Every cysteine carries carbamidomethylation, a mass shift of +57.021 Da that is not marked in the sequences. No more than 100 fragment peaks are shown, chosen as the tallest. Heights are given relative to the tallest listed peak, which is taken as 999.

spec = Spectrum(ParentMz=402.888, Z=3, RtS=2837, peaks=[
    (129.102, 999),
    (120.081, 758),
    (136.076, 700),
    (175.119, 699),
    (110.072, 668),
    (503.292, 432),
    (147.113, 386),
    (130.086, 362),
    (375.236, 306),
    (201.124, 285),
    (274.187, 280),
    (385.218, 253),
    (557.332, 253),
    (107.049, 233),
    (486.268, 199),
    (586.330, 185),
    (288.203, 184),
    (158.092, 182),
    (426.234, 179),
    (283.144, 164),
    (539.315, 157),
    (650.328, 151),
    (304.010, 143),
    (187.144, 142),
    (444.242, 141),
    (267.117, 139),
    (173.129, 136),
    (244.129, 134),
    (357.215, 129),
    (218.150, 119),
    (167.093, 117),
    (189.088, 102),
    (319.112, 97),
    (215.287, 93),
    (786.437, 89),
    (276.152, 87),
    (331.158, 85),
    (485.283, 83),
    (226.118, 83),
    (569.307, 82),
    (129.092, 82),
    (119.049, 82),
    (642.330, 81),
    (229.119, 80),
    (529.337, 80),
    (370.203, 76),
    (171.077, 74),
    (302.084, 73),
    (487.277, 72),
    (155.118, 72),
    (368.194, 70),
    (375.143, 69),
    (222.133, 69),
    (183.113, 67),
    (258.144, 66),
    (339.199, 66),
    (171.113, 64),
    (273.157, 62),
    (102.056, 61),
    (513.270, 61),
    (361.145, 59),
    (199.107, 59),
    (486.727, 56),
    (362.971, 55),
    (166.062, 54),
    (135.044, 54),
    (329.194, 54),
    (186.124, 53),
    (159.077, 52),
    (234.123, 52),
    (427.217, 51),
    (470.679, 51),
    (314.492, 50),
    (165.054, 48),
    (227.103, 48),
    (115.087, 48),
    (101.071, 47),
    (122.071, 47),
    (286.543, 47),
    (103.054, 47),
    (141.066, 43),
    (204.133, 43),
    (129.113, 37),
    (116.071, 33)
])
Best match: KDLSIM[Oxidation]QSLR (confidence 0.99)
Calculated monoisotopic mass: 1205.6438 Da; Share of listed intensity explained: 30%; From protein: Oligoendopeptidase (pepF, A0AAI8QGY9); Taxon: Helicobacter cinaedi; Observed mass: 1205.642 Da; Residues whose order the peaks leave open: K1-D2
Peak labels: 175.119 is y1, 288.203 is y2, 375.236 is y3, 503.292 is y4, 650.328 is y5, 244.129 is b2, 357.215 is b3, 444.242 is b4, 557.332 is b5, 158.092 is y1-NH3, 485.283 is y4-H2O, 486.268 is y4-NH3, 586.330 is y5-CH4SO, 226.118 is b2-H2O, 227.103 is b2-NH3, 339.199 is b3-H2O, 426.234 is b4-H2O, 427.217 is b4-NH3, 539.315 is b5-H2O, 529.337 is a5, 101.071 is Q immonium, 129.113 is R immonium

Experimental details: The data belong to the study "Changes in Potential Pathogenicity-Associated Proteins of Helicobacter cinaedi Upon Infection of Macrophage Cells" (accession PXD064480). The sample analysed here came from Helicobacter cinaedi CCUG 18818 = ATCC BAA-847. Recorded for this sample: strain: ATCC BAA-847. Proteins were proteolysed with trypsin. Instrument: Q Exactive HF.